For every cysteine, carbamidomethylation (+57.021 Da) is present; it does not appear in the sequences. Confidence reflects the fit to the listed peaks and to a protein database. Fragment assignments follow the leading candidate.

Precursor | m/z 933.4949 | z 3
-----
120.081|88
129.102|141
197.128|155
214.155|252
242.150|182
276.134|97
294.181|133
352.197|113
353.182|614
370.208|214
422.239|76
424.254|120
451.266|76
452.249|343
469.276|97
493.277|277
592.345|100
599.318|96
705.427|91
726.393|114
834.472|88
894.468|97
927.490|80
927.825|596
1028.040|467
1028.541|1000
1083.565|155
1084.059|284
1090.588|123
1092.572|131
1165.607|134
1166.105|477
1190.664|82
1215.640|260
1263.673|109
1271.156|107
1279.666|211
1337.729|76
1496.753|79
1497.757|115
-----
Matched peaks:
1028.541 → y17^2 M+1
353.182 → b3-NH3
927.825 → p-NH3^3
1028.040 → y17^2
452.249 → b4-NH3
1084.059 → y18-NH3^2 M+1
493.277 → y4
214.155 → a2
370.208 → b3
242.150 → b2
1083.565 → y18-NH3^2
129.102 → y1-H2O
1165.607 → y19^2
294.181 → y2
1090.588 → y9
1497.757 → y12 M+1
726.393 → b6-H2O
352.197 → b3-H2O
592.345 → y5
894.468 → y14^2
276.134 → FQ internal
469.276 → b4
599.318 → b5-NH3
705.427 → y6
120.081 → imm F
834.472 → y7
927.490 → p-H2O^3
1496.753 → y12
422.239 → y3
451.266 → b4-H2O
Call: QLQVFQPAVYKCFVQQELVAQFK [very high]
Calculated mass: 2797.4625 Da | Precursor error: +0.1 ppm | Matched intensity: 79% | Cleavages seen: 13 of 22 | Neutral mass: 2797.463 Da | Residues the ladder does not order: Q1-L2, F5-Q6, P7-V9, Y10-K11, C12-V14, F22-K23

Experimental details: Sample conditions: run type: standard. The peptide ions were fragmented by HCD. These are synthetic peptides, not a digest.